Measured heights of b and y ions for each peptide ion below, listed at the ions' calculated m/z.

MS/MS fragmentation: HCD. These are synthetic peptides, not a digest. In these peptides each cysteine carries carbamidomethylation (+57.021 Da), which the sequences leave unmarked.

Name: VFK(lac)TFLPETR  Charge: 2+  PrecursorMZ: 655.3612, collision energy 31
175.119 371 y1
247.144 305 b2
276.167 401 y2
348.192 275 b5^2
405.209 40 y3
432.235 222 y7^2
447.260 397 b3
502.262 965 y4
532.293 109 y8^2
548.308 31 b4
568.305 9 b9^2
605.827 92 y9^2
615.346 429 y5
695.376 17 b5
762.414 631 y6
863.462 999 y7
1063.578 649 y8

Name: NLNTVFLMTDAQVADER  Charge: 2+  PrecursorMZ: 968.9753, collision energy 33
175.119 112 y1
228.134 47 b2
304.162 30 y2
342.177 999 b3
443.225 410 b4
589.294 9 y5
717.353 12 y6
788.390 30 y7

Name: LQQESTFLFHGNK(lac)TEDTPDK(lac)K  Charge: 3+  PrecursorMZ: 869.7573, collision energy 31
147.113 179 y1
242.150 999 b2
330.682 18 y5^2
347.229 704 y2
370.208 187 b3
499.251 51 b4
559.309 489 y4
586.283 6 b5
660.356 408 y5
757.360 194 y12^2
775.383 74 y6
830.894 20 y13^2
834.399 5 b7
887.436 92 y14^2
904.426 124 y7
947.483 18 b8
960.971 74 y15^2
1005.474 133 y8
1011.494 49 y16^2
1055.010 118 y17^2
1094.552 11 b9
1205.590 31 y9
1231.079 74 b20^2
1319.633 12 y10
1376.654 117 y11
1513.713 44 y12
1660.781 4 y13

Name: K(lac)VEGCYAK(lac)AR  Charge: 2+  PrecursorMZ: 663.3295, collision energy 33
175.119 999 y1
246.156 54 y2
300.192 311 b2
429.234 180 b3
446.272 126 y3
517.309 225 y4
680.373 189 y5
809.350 97 b6
897.425 185 y7

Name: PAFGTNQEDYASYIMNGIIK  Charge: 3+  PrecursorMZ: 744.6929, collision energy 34
147.113 323 y1
169.097 206 b2
187.144 36 y3^2
260.197 269 y2
316.166 117 b3
373.187 93 b4
373.281 44 y3
430.302 193 y4
474.235 225 b5
544.345 346 y5
588.278 128 b6
675.386 739 y6
716.336 201 b7
788.470 816 y7
845.379 145 b8
951.533 434 y8
960.406 999 b9
1038.565 622 y9
1109.602 215 y10
1123.469 175 b10
1194.506 65 b11
1272.666 53 y11
1281.538 72 b12

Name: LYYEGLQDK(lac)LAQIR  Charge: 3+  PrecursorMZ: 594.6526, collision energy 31
175.119 250 y1
277.155 302 b2
288.203 192 y2
300.695 30 y5^2
400.753 51 y6^2
416.262 375 y3
440.218 74 b3
458.267 4 y7^2
487.299 999 y4
569.261 18 b4
600.383 810 y5
626.282 130 b5
739.366 135 b6
800.499 142 y6
867.425 67 b7
915.526 303 y7
982.452 51 b8
1043.584 161 y8
1156.668 13 y9
1213.690 126 y10
1342.733 13 y11

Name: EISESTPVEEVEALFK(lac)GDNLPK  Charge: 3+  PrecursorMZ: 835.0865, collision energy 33
147.113 124 y1
243.134 132 b2
244.166 999 y2
330.166 52 b3
357.250 98 y3
422.232 52 y7^2
459.209 61 b4
471.293 171 y4
495.766 72 y8^2
546.241 30 b5
552.308 14 y9^2
586.320 87 y5
643.341 792 y6
647.288 94 b6
843.457 425 y7
972.452 49 b9
990.525 727 y8
1101.495 159 b10
1103.609 251 y9
1174.647 292 y10
1200.563 53 b11
1303.689 223 y11
1329.606 28 b12
1400.643 36 b13
1402.758 65 y12
1531.800 38 y13
1660.795 48 b15
1660.843 48 y14

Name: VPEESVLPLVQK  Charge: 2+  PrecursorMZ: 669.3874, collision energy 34
147.113 206 y1
197.128 203 b2
275.171 252 y2
326.171 98 b3
374.240 197 y3
455.214 70 b4
487.324 47 y4
542.246 159 b5
584.377 999 y5
619.853 355 y11^2
641.314 62 b6
697.461 331 y6
754.398 144 b7
796.529 131 y7
851.451 29 b8
883.561 309 y8
964.535 103 b9
1012.604 404 y9
1063.603 13 b10
1141.646 318 y10
1238.699 85 y11

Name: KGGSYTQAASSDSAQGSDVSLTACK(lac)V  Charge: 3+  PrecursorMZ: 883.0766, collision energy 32
118.086 168 y1
186.124 19 b2
239.620 13 y3^2
243.145 47 b3
297.648 15 b6^2
318.202 999 y2
325.663 10 y5^2
330.177 8 b4
361.677 45 b7^2
397.196 148 b8^2
432.714 38 b9^2
476.230 117 b10^2
493.241 117 b5
577.260 130 b12^2
594.288 116 b6
604.795 126 y11^2
620.776 154 b13^2
704.343 8 y13^2
720.323 113 b15^2
722.347 393 b7
747.859 130 y14^2
748.834 86 b16^2
792.350 67 b17^2
793.384 354 b8
849.864 81 b18^2
864.421 487 b9
892.404 17 y17^2
899.398 33 b19^2
927.923 33 y18^2
942.914 49 b20^2
951.453 205 b10
999.456 68 b21^2
1038.485 52 b11
1049.980 11 b22^2
1085.498 32 b23^2
1153.512 159 b12
1203.042 3 y23^2
1208.583 9 y11
1240.544 57 b13
1311.581 281 b14
1439.640 155 b15
1496.661 5 b16
1698.720 5 b18
1797.789 7 b19
1854.839 7 y18

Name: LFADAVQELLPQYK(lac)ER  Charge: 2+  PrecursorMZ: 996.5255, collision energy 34
175.119 136 y1
261.160 124 b2
304.162 32 y2
332.197 34 b3
447.224 71 b4
504.278 50 y3
518.261 77 b5
617.329 18 b6
667.341 47 y4
795.400 26 y5
874.430 39 b8
892.452 999 y6
1005.536 313 y7
1118.620 263 y8
1247.663 291 y9
1375.722 354 y10
1474.790 138 y11
1545.827 64 y12
1660.854 43 y13
1731.891 19 y14